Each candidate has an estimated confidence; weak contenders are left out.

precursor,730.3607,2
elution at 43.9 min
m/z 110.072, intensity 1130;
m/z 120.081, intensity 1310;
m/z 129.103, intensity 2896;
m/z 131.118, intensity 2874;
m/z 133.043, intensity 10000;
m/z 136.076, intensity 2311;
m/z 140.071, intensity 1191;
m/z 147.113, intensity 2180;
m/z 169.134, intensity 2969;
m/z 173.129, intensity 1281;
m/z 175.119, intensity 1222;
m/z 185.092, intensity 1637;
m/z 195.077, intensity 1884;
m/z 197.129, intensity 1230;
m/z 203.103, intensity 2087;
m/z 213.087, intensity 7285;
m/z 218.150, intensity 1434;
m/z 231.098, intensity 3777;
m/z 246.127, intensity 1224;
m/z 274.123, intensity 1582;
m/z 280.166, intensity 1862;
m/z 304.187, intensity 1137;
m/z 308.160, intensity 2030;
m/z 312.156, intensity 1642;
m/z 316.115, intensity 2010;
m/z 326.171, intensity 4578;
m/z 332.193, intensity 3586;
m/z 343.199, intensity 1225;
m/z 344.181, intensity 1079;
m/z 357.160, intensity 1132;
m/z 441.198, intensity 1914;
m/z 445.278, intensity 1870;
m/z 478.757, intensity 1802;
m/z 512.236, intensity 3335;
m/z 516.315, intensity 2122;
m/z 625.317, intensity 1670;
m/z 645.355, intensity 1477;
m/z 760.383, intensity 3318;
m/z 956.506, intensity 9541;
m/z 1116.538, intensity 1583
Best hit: ETLC(+57.02)PVDEAINAK
Confidence: 0.99
Mods: carbamidomethylation on C4
Calculated mass: 1458.7024 Da
Precursor mass error: +3.0 ppm
Share of listed intensity explained: 79%
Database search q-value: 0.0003
Precursor neutral mass: 1458.707 Da
Termini: one end was not made by the enzyme
Annotated peaks:
ion	m/z
y1	147.113
y2	218.150
y3	332.193
y4	445.278
y5	516.315
y6	645.355
y7	760.383
y9	956.506
y9++	478.757
y10	1116.538
b2	231.098
b3	344.181
y1-H2O	129.103
b2-H2O	213.087
b3-H2O	326.171
a2	203.103
int PV-CO	169.134
int PV	197.129
int LC(+57.02)-CO	246.127
int LC(+57.02)	274.123
int PVD	312.156
int DEA	316.115
int C(+57.02)PV	357.160
int PVDE	441.198
int PVDEA	512.236
int PVDEAI	625.317
immonium C(cam)	133.043

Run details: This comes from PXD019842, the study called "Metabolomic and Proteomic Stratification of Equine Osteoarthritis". This one is from Equus caballus. Recorded for this sample: material: synovial fluid; extract: ProteoMiner depleted. The proteins were cleaved with trypsin. Data were collected on Q Exactive.